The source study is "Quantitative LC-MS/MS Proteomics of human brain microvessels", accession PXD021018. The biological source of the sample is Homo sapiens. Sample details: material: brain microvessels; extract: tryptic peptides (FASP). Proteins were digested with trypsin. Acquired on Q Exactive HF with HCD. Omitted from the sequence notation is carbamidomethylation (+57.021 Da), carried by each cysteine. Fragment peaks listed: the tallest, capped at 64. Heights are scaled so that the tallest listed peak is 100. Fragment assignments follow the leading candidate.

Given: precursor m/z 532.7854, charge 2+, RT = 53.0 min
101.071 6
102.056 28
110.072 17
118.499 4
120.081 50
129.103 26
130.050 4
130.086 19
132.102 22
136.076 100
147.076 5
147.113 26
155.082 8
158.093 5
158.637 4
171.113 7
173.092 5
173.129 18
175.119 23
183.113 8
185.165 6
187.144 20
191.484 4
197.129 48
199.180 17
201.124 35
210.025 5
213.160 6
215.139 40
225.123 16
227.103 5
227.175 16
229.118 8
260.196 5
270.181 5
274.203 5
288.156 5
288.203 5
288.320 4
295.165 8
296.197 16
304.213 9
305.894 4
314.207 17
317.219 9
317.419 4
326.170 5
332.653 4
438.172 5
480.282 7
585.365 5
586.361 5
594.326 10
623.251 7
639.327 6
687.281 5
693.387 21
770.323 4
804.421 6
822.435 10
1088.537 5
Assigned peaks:
ion	m/z
y1	147.113
y2	260.196
y3	317.219
y4	480.282
y5	594.326
y6	693.387
y7	822.435
y1-H2O	129.103
y1-NH3	130.086
y7-H2O	804.421
b2-H2O	225.123
a1	102.056
a2	215.139
imm(Y)	136.076
Call: ELEVNYGLK
Probability: 99%
Modified residues: none | Elemental formula: C48H77N11O16 | Theoretical neutral mass: 1063.5550 Da | Precursor error: +1.2 ppm | Matched intensity: 40% | Species: Homo sapiens | Termini: one end was not made by the enzyme | Order not fixed by the main ion series: E1-L2